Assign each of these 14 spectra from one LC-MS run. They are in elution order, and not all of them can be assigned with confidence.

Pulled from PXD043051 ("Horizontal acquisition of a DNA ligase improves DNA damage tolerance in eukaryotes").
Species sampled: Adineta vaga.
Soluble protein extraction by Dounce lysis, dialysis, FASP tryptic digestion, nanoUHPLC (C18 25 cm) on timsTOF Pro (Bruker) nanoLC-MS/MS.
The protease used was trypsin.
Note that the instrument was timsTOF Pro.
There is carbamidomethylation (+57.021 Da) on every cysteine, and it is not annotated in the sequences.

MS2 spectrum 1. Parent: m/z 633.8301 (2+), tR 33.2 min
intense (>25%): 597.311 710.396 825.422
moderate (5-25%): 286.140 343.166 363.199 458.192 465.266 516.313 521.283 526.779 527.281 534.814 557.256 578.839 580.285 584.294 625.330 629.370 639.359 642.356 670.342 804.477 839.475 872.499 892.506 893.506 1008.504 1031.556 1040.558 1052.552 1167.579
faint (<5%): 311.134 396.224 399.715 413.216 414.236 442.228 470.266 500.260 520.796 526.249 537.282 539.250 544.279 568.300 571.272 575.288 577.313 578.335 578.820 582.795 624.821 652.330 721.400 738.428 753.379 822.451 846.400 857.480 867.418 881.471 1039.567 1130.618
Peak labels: 363.199: y3, 500.260: y4, 597.311: y5, 710.396: y6, 825.422: y7, 413.216: y7(2+), 1052.552: y10, 526.779: y10(2+), 1167.579: y11, 584.294: y11(2+), 442.228: b5, 557.256: b6, 670.342: b7, 580.285: y5-NH3, 575.288: y11-H2O(2+), 311.134: b4-H2O, 539.250: b6-H2O, 652.330: b7-H2O, 414.236: a5, 624.821: precursor-H2O(2+), 286.140: internal GLD, 527.281: y10(2+)+i
Leading candidate: VDGGLDIPHSTR (0.99)
Intensity explained: 58%
Bond coverage: 7 of 11
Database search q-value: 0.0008
Observed mass: 1265.646 Da

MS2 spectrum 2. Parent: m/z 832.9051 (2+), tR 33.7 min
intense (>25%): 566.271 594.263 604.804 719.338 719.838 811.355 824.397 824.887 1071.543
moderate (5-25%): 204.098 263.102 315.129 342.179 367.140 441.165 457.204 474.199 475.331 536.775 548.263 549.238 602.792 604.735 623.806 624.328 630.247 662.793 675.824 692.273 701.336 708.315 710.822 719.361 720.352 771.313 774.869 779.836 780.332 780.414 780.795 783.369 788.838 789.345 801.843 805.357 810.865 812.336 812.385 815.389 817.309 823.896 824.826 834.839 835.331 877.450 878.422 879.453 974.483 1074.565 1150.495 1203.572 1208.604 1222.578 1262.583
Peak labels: 974.483: y8, 1071.543: y9, 1208.604: y10, 604.804: y10(2+), 719.338: y12(2+), 783.369: y13(2+), 342.179: b3, 457.204: b4, 594.263: b5, 805.357: b7, 1262.583: b11, 710.822: y12-NH3(2+), 566.271: a5, 823.896: precursor-H2O(2+), 824.397: precursor-NH3(2+), 719.838: y12(2+)+i
Leading candidate: VQNDHPNSQEILDR (0.99)
Intensity explained: 48%
Bond coverage: 8 of 13
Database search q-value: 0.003
Observed mass: 1663.796 Da

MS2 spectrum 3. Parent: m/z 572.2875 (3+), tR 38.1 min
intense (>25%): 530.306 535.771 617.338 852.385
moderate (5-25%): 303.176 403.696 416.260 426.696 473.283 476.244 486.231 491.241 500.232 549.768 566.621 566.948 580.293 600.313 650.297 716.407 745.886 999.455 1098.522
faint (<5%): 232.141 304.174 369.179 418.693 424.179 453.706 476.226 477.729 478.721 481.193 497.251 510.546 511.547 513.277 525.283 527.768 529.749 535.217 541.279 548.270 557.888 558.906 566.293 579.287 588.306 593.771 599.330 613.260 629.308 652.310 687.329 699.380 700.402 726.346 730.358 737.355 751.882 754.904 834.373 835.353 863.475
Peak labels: 232.141: y2, 303.176: y3, 416.260: y4, 530.306: y5, 617.338: y6, 716.407: y7, 863.475: y8, 369.179: b3, 525.283: b4, 737.355: b6, 852.385: b7, 426.696: b7(2+), 999.455: b8, 500.232: b8(2+), 1098.522: b9, 549.768: b9(2+), 650.297: b11(2+), 513.277: y5-NH3, 599.330: y6-H2O, 600.313: y6-NH3, 699.380: y7-NH3, 834.373: b7-H2O, 835.353: b7-NH3
Leading candidate: EKE[-18.0106]RPDDFVSNLAGR (0.30); alternatively E[-18.0106]KERPDDFVSNLAGR (0.30); alternatively EKERPD[-18.0106]DFVSNLAGR (0.10); alternatively EKERPDD[-18.0106]FVSNLAGR (0.10)
Same sequence; the site is what is uncertain.
Observed mass: 1713.841 Da

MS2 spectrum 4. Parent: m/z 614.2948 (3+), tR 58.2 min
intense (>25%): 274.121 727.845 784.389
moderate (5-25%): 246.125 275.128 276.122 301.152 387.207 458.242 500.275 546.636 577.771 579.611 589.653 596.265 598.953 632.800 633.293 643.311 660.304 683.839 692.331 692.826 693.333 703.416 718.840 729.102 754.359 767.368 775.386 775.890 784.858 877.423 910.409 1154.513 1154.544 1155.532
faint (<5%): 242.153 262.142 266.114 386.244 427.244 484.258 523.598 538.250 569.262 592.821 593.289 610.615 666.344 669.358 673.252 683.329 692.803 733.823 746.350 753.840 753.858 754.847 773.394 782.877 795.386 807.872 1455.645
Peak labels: none made
Leading candidate: no reliable match
Observed mass: 1839.863 Da

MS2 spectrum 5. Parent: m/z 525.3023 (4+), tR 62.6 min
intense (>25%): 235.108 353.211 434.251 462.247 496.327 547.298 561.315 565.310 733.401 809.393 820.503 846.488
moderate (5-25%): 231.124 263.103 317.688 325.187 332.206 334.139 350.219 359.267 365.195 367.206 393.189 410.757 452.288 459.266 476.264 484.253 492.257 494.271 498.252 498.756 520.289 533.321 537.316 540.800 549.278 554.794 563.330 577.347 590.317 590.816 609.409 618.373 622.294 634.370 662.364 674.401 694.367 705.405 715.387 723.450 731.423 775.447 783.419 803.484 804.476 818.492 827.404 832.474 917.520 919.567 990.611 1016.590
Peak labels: none made
Leading candidate: no peptide assigned
Observed mass: 2097.180 Da

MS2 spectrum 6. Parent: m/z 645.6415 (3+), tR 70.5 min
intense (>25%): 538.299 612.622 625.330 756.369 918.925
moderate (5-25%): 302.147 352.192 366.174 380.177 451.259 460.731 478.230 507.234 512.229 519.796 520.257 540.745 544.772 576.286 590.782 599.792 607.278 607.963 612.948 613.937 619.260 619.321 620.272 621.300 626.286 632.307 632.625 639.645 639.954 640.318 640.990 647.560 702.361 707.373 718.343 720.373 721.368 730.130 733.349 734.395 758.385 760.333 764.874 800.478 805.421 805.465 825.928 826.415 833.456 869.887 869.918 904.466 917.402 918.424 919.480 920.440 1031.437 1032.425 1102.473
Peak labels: 451.259: y3, 538.299: y4, 625.330: y5, 756.369: y6, 1031.437: y8, 1102.473: y9, 869.887: y15(2+), 918.424: y16(2+), 612.622: y16(3+), 619.321: b6, 720.373: b7, 833.456: b8, 702.361: b7-H2O, 639.645: precursor-H2O(3+), 639.954: precursor-NH3(3+), 621.300: internal PN[+0.9840]GHLT, 918.925: y16(2+)+i
Leading candidate: VPN[+0.9840]GHLTIADCMSSYLR (0.95)
Intensity explained: 47%
Bond coverage: 10 of 16
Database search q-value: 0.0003
Observed mass: 1933.903 Da

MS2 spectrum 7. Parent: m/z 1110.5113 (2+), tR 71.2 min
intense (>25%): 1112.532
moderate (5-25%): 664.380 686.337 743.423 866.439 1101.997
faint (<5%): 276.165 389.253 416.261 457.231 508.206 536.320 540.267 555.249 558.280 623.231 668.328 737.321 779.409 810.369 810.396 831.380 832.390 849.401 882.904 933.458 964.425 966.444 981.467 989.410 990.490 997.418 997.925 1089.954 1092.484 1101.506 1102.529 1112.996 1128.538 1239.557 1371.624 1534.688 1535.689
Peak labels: none made
Leading candidate: unidentified
Observed mass: 2219.008 Da

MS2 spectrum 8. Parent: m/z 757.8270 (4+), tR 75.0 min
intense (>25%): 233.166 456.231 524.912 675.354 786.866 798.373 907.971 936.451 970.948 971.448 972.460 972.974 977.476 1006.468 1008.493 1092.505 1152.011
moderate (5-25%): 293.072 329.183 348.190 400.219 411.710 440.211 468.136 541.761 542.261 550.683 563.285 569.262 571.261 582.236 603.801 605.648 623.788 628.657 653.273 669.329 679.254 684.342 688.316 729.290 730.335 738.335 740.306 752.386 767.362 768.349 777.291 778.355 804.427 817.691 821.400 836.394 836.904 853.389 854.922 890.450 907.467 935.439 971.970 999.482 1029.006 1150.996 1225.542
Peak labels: 456.231: y4, 571.261: y5, 684.342: y6, 821.400: y7, 935.439: y8, 541.761: y9(2+), 738.335: y12(2+), 786.866: y13(2+), 524.912: y13(3+), 836.394: y14(2+), 970.948: y17(2+), 1006.468: y18(2+), 1150.996: y20(2+), 778.355: y13-NH3(2+), 233.166: a2, 468.136: internal CCF, 542.261: y9(2+)+i, 971.448: y17(2+)+i
Leading candidate: FLCCFCEAAT[-18.0106]DVPTEYFNHLDHSGR (0.55); alternatively FLCCFCEAATD[-18.0106]VPTEYFNHLDHSGR (0.30)
Same sequence; the site is what is uncertain.
Observed mass: 3027.279 Da

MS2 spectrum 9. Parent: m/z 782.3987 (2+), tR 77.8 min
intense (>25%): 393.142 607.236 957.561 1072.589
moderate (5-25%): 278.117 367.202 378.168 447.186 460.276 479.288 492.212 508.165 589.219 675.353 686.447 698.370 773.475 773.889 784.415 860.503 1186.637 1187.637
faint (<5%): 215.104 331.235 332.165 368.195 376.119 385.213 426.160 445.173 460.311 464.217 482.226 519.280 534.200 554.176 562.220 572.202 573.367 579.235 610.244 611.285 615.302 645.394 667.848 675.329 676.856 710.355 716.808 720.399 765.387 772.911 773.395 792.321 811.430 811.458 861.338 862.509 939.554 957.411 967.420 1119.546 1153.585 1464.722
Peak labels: 331.235: y3, 573.367: y5, 686.447: y6, 773.475: y7, 860.503: y8, 957.561: y9, 479.288: y9(2+), 1072.589: y10, 1187.637: y11, 1464.722: y13, 492.212: b4, 607.236: b5, 939.554: y9-H2O, 589.219: b5-H2O, 861.338: b8-NH3, 464.217: a4, 773.395: precursor-H2O(2+), 773.889: precursor-NH3(2+), 215.104: internal E[+14.0157]A, 278.117: internal NY, 393.142: internal NYD, 508.165: internal NYDD
Leading candidate: VNYDDPSSLVE[+14.0157]ALK (0.50)
Observed mass: 1562.783 Da

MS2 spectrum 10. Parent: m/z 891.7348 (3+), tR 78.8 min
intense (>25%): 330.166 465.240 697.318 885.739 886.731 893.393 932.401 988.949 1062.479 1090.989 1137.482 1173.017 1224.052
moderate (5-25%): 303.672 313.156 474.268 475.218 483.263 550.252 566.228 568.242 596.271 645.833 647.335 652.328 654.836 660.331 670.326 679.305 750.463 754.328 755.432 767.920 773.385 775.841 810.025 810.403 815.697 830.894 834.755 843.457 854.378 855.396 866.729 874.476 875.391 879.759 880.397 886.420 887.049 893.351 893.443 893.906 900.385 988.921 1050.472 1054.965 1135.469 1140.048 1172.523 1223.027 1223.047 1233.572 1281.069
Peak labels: 474.268: y4, 660.331: y6, 875.391: y15(2+), 932.401: y16(2+), 988.949: y17(2+), 1062.479: y18(2+), 1090.989: y19(2+), 1172.523: y20(2+), 1223.047: y21(2+), 815.697: y21(3+), 330.166: b3, 550.252: b5, 697.318: b6, 810.403: b7, 754.328: b13(2+), 900.385: b15(2+), 475.218: b4-H2O, 679.305: b6-H2O, 885.739: precursor-H2O(3+), 1173.017: y20(2+)+i
Leading candidate: LDTYGFLNDSN[+0.9840]EHEYTLADAIDR (0.85); alternatively LDTYGFLN[+0.9840]DSNEHEYTLADAIDR (0.10)
Same sequence; the site is what is uncertain.
Intensity explained: 50%
Bond coverage: 11 of 22
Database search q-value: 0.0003
Observed mass: 2672.183 Da

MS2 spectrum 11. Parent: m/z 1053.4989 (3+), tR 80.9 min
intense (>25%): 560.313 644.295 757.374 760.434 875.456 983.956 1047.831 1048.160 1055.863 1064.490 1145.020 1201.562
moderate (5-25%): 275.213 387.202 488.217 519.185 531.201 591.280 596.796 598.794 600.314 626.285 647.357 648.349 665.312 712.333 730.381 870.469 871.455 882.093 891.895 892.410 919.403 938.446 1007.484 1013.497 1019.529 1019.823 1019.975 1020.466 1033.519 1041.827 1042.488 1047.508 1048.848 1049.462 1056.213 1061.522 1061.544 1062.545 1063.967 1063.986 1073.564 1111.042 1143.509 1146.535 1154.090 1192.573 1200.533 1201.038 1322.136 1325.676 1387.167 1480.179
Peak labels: none made
Leading candidate: none found
Observed mass: 3157.475 Da

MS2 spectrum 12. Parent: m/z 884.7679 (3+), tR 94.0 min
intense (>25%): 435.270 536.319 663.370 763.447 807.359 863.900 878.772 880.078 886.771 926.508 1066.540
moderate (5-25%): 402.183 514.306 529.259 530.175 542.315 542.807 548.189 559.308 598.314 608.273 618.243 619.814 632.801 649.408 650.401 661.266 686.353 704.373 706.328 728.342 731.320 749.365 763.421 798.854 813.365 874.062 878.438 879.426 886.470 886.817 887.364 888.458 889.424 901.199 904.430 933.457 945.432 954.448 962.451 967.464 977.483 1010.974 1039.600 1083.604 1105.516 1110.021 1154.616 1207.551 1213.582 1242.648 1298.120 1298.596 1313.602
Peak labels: none made
Leading candidate: unassigned
Observed mass: 2651.282 Da

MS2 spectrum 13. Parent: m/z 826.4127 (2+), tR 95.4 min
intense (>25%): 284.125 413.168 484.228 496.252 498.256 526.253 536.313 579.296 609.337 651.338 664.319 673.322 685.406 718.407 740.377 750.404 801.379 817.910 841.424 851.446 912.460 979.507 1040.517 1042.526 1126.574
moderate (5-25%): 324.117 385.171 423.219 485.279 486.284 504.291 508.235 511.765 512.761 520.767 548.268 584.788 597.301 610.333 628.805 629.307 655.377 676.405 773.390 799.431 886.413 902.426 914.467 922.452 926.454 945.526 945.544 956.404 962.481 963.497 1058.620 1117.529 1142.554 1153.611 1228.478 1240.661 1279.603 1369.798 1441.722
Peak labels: 423.219: y3, 536.313: y4, 651.338: y5, 750.404: y6, 851.446: y7, 979.507: y8, 1126.574: y9, 284.125: b3, 413.168: b4, 526.253: b5, 673.322: b6, 801.379: b7, 902.426: b8, 962.481: y8-NH3, 508.235: b5-H2O, 385.171: a4, 498.256: a5, 773.390: a7, 817.910: precursor-NH3(2+)
Leading candidate: PDAELFQTVDLFEK (0.99)
Intensity explained: 47%
Bond coverage: 9 of 13
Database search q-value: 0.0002
Observed mass: 1650.811 Da

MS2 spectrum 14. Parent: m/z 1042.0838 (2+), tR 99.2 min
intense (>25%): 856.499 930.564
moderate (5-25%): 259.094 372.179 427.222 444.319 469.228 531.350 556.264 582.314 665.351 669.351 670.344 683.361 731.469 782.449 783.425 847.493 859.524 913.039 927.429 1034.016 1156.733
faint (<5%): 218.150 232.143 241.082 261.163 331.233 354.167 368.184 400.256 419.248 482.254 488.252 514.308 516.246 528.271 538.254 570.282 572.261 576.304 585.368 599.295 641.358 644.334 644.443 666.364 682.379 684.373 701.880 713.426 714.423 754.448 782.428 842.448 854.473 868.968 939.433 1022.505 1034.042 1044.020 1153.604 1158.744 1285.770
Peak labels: none made
Leading candidate: no peptide assigned
Observed mass: 2082.153 Da